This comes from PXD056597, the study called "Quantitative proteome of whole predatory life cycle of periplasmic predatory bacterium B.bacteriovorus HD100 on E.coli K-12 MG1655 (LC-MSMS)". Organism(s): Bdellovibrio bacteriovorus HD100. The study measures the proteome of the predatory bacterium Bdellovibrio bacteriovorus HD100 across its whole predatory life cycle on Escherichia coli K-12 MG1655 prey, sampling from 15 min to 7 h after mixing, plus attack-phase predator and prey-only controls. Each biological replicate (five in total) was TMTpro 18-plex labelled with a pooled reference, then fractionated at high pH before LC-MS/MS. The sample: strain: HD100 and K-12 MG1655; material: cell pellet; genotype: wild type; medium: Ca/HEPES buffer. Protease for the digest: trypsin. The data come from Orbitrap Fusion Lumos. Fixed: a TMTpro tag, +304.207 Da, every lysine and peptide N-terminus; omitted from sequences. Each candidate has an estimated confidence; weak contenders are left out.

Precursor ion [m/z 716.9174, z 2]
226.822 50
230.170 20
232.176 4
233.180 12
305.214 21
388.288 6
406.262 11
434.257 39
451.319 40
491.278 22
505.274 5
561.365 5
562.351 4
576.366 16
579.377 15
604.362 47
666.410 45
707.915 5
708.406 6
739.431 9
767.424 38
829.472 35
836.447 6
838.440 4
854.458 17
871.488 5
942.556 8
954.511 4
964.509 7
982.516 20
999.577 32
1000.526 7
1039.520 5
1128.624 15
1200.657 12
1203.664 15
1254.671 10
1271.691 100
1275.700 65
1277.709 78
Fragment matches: 604.362 [b3] | 666.410 [y3] | 451.319 [y1] | 434.257 [b1] | 767.424 [b4] | 829.472 [y4] | 999.577 [y6] | 491.278 [b2] | 305.214 [cleaved tag] | 982.516 [b6] | 854.458 [b5] | 576.366 [a3] | 579.377 [y2] | 406.262 [a1] | 739.431 [a4] | 942.556 [y5] | 964.509 [b6-H2O] | 708.406 [parent-NH3²⁺] | 836.447 [b5-H2O] | 707.915 [parent-H2O²⁺] | 561.365 [y2-H2O] | 562.351 [y2-NH3]
Call: EGLYSQK
Probability: 99%
Formula: C52[13C]14H107N11[15N]4O19 | Theoretical neutral mass: 1431.8219 Da | Mass error: -1.1 ppm | Share of listed intensity explained: 52% | Protein match: HTH cro/C1-type domain-containing protein (Bd1749, Q6MM90) | Observed mass: 1431.820 Da | Order not fixed by the main ion series: none